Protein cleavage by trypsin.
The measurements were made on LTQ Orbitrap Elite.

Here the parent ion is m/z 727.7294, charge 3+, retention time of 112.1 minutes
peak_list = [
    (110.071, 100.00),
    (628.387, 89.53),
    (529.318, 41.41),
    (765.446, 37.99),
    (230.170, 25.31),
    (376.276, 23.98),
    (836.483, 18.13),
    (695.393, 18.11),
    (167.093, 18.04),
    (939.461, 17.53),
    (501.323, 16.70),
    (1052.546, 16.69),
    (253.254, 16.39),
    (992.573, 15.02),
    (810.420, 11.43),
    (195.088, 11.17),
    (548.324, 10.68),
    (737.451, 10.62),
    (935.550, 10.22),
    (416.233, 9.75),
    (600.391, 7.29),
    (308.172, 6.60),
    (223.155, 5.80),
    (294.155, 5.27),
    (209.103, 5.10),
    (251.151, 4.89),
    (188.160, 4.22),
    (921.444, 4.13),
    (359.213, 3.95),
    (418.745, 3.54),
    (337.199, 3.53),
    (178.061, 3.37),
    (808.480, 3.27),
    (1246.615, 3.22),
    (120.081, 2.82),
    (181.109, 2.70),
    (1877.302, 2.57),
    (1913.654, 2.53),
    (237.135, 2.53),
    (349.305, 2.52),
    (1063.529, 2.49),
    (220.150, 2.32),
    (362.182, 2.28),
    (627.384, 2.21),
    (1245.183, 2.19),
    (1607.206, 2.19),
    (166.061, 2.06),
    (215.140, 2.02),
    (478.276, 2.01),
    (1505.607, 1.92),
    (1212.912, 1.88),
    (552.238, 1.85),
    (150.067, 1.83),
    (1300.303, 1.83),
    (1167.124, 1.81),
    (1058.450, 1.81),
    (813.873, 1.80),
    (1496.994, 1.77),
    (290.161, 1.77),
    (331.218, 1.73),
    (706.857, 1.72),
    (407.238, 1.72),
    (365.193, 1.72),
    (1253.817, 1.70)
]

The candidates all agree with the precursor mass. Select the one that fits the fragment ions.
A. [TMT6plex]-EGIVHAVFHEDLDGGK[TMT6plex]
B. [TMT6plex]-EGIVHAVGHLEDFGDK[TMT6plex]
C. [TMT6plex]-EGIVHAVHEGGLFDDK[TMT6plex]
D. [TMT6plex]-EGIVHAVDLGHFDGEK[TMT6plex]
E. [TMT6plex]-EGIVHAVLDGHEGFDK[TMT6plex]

B ([TMT6plex]-EGIVHAVGHLEDFGDK[TMT6plex]). Tally of matched b and y ions: 10 for A, 16 for B, 10 for C, 11 for D and 11 for E.

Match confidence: very high
Labelled peaks: 110.071 (imm H); 120.081 (imm F); 167.093 (GH-CO internal); 181.109 (HA-CO internal); 195.088 (GH internal); 209.103 (HA internal); 223.155 (HL-CO internal); 230.170 (tag ion); 237.135 (VH internal); 251.151 (HL internal); 294.155 (VGH internal); 308.172 (VHA internal); 331.218 (a1); 359.213 (b1); 365.193 (HAVG internal); 376.276 (y1); 407.238 (GIVH internal); 416.233 (b2); 418.745 (b6²⁺); 501.323 (a3); 529.318 (b3); 548.324 (y3); 600.391 (a4); 628.387 (b4); 695.393 (y4); 737.451 (a5); 765.446 (b5); 810.420 (y5); 836.483 (b6); 921.444 (y6-H2O); 935.550 (b7); 939.461 (y6); 992.573 (b8); 1052.546 (y7); 1246.615 (y9)